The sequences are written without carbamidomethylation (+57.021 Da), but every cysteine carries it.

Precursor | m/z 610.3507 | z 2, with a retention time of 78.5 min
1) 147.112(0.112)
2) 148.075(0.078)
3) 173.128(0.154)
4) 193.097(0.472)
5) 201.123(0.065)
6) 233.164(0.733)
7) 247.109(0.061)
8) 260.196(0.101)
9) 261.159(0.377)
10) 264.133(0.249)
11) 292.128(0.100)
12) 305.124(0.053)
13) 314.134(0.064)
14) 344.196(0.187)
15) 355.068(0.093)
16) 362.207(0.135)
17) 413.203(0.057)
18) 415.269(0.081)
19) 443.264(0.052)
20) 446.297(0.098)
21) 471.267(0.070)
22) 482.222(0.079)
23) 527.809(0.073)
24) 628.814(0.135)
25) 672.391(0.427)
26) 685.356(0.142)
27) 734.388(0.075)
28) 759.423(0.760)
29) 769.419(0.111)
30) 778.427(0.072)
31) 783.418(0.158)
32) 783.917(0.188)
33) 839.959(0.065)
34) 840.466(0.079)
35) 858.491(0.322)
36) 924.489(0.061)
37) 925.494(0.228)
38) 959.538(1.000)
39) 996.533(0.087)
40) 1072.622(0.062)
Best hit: FLTVSPESVLK
Conf.: near certain
Competing matches: n/a
Modified residues: none | Molecular formula: C57H94N12O17 | Calculated monoisotopic mass: 1218.6860 Da | Error: +0.7 ppm | Share of listed intensity explained: 65% | Backbone bonds with an ion: 8 of 10 | Protein's organism: Homo sapiens | Observed mass: 1218.687 Da | Order not shown by the fragments: P6-E7, S8-V9
Peak annotations:
147.112  y1
173.128  internal TV-CO
201.123  internal TV
233.164  a2
260.196  y2
261.159  b2
314.134  internal SPE
344.196  b3-H2O
362.207  b3
413.203  internal VSPE
443.264  b4-H2O
446.297  y4
471.267  y9-H2O^2+
527.809  y10-H2O^2+
672.391  y6
759.423  y7
858.491  y8
959.538  y9
1072.622  y10

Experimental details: Taxonomy: Homo sapiens. Experimental condition: strain: NB4; material: cells; medium: RPMI-1640; method: label-free nanoLC-MS/MS, Q Exactive, Top10 HCD. The technique used to fragment the peptides was HCD.